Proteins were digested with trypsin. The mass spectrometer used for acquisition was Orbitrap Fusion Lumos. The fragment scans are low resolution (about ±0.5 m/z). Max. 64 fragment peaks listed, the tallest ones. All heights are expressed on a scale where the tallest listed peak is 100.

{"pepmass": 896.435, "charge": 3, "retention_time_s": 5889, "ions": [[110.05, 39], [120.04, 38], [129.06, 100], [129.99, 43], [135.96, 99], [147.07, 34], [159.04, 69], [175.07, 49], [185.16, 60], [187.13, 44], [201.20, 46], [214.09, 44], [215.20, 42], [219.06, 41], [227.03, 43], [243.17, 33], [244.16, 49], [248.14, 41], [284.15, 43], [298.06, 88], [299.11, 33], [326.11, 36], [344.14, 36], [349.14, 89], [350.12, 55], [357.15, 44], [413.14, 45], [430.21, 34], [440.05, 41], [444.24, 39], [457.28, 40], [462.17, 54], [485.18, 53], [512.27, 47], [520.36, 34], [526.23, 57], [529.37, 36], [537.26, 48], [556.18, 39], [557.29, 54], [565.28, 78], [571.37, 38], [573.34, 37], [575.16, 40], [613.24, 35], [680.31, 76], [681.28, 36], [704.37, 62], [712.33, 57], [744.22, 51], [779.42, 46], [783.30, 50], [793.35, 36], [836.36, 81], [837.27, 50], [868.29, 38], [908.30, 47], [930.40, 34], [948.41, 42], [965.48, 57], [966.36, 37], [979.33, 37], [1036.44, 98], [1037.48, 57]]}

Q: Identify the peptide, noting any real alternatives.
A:
* KNTQTGNWQAYDMIAEGVSMITTK - 99%

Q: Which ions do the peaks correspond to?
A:
129.06 → y1-H2O
135.96 → immonium Y
1036.44 → y10
349.14 → y3
836.36 → y8
565.28 → b10(2+)
680.31 → y6
159.04 → immonium W
704.37 → b12(2+)
1037.48 → y10 iso1
965.48 → y9
462.17 → y4
744.22 → b7
837.27 → y8 iso1
779.42 → y7
248.14 → y2
966.36 → y9 iso1
681.28 → y6 iso1
344.14 → b3
147.07 → y1
930.40 → b8

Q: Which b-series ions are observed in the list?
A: b3, b7, b8, b10 and b12.

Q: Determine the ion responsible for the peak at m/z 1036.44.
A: m/z 1036.44 = y10; the last 10 residues (AEGVSMITTK), charge 1+.

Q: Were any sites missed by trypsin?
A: The count is 1, after K1.